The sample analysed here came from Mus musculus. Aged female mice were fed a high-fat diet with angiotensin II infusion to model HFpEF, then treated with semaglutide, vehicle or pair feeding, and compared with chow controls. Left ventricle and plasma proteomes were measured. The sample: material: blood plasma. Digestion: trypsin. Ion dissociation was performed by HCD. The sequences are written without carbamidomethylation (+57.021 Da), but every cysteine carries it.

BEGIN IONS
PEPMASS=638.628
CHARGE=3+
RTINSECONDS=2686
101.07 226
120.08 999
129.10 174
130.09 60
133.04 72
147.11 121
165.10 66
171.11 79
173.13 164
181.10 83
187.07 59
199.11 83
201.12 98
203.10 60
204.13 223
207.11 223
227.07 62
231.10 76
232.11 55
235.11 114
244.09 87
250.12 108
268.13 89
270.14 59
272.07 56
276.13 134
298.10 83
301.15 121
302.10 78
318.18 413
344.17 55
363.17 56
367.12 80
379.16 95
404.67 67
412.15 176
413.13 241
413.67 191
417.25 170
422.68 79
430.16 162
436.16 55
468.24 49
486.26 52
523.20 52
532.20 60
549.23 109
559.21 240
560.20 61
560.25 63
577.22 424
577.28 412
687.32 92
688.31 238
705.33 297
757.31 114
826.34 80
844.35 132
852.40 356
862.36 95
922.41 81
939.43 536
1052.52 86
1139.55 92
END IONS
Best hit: QDADFPTSLSFQCVNGK, high, 99%
Modifications: only the fixed ones
Formula: C82H124N22O29S
Calculated monoisotopic mass: 1912.8625 Da
Share of listed intensity explained: 85%
Protein: Complement factor I (Cfi, Q61129)
Location: 222-238
Neutral mass: 1912.862 Da
Residues whose order the peaks leave open: Q1-D2, A3-D4, P6-T7
Peaks accounted for: {"a1": 101.07, "imm. F": 120.08, "y1-18": 129.10, "y1-17": 130.09, "imm. C(cam)": 133.04, "y1": 147.11, "internal-PT-28": 171.11, "internal-SL-28": 173.13, "internal-PT-18": 181.10, "internal-DA": 187.07, "internal-PT": 199.11, "internal-SL": 201.12, "y2": 204.13, "internal-SF-28": 207.11, "b2-17": 227.07, "internal-SF": 235.11, "b2": 244.09, "internal-FQ": 276.13, "b3-17": 298.10, "y3-17": 301.15, "internal-DAD": 302.10, "y3": 318.18, "internal-SFQ": 363.17, "b4-18": 412.15, "b4-17": 413.13, "y4": 417.25, "b4": 430.16, "internal-FQC": 436.16, "internal-PTSLS": 486.26, "internal-SFQC": 523.20, "a5": 549.23, "b5-18": 559.21, "b5-17": 560.20, "y5-17": 560.25, "b5": 577.22, "y5": 577.28, "y6-17": 688.31, "y6": 705.33, "b7-18": 757.31, "b8-18": 844.35, "y7": 852.40, "b8": 862.36, "y8-17": 922.41, "y8": 939.43, "y9": 1052.52, "y10": 1139.55}